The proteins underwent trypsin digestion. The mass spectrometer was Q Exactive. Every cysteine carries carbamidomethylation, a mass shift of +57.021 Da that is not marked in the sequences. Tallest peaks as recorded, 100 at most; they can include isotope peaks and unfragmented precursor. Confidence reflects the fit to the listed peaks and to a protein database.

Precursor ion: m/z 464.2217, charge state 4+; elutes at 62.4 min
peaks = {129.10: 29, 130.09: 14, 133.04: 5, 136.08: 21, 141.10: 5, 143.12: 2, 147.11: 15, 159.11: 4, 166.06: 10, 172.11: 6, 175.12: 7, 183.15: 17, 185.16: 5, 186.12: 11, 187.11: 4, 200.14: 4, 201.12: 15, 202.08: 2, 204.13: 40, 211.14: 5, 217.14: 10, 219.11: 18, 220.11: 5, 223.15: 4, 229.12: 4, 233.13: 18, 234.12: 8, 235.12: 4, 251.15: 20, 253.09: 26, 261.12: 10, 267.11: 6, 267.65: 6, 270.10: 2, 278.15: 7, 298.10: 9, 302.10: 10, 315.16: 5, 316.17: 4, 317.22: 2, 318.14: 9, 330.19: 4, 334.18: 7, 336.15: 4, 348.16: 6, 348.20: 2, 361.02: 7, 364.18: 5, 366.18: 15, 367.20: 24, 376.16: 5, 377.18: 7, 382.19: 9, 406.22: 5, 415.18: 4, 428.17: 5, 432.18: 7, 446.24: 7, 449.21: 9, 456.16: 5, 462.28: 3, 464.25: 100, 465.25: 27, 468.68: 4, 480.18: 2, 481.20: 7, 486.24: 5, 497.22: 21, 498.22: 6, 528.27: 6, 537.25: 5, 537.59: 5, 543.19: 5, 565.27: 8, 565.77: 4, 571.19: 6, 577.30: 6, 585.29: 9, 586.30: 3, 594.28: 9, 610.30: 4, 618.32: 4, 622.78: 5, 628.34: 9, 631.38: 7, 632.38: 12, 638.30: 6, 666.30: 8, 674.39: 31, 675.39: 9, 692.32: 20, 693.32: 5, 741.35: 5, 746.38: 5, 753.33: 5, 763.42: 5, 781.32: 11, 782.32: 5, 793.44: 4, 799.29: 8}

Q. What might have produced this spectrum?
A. MIHDLDGTCHPIPYGK
ID confidence: 0.99
Other contenders: none in contention

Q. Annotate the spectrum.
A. 147.11 is y1, 204.13 is y2, 367.20 is y3, 674.39 is y6, 406.22 is y7(2+), 486.24 is y8(2+), 565.27 is y10(2+), 622.78 is y11(2+), 537.25 is y14(3+), 382.19 is b3, 497.22 is b4, 610.30 is b5, 129.10 is y1-18, 130.09 is y1-17, 186.12 is y2-18, 187.11 is y2-17, 446.24 is y4-18, 364.18 is b3-18, 217.14 is a2, 318.14 is int(PYG), 348.20 is int(HPI), 366.18 is int(IHD), 456.16 is int(GTCH), 481.20 is int(HDLD), 133.04 is immonium C(cam), 136.08 is immonium Y, 498.22 is b4 13C, 537.59 is y14(3+) 13C, 565.77 is y10(2+) 13C, 675.39 is y6 13C

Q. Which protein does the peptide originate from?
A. KMO (MEDL_57438, A0A8S3UJH0), residues 85 to 100.